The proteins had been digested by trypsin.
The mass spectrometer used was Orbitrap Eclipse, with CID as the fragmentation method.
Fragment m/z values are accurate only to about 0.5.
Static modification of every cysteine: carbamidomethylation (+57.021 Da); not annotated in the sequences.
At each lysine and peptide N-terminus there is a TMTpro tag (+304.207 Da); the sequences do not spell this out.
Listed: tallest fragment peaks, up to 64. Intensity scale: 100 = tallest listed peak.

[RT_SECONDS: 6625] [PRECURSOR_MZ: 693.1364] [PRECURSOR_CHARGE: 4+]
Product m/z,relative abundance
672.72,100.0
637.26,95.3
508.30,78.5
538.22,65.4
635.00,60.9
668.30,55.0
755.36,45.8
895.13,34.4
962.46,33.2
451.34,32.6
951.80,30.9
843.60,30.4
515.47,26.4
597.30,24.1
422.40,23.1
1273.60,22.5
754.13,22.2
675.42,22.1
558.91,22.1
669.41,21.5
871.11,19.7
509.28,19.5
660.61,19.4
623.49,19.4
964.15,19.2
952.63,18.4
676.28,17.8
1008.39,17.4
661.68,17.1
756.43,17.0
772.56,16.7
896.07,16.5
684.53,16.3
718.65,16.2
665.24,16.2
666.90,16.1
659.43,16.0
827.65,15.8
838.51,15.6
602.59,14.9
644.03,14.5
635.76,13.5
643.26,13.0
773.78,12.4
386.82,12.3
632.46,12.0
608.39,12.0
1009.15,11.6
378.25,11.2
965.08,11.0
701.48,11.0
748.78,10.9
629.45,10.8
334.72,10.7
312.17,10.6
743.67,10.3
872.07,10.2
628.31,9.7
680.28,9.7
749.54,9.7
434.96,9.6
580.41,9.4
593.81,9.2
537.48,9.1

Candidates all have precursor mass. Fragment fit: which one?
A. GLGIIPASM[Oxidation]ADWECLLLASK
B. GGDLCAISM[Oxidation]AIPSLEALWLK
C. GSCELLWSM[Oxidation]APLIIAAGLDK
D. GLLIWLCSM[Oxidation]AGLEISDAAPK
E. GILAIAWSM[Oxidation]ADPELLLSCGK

E.

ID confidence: 99%
Assignments: {"y2": 508.30, "y3": 668.30, "y4": 755.36, "b14^2+": 895.13, "y1": 451.34, "b15^2+": 951.80, "b6": 843.60, "y11^2+": 754.13, "y3 isotope": 669.41, "y13^2+": 871.11, "y2 isotope": 509.28, "y14^2+": 964.15, "y4 isotope": 756.43, "b5": 772.56, "y10^2+": 718.65, "b4": 659.43, "y12^2+": 827.65, "b13^2+": 838.51, "y3^2+": 334.72, "y5^2+": 434.96}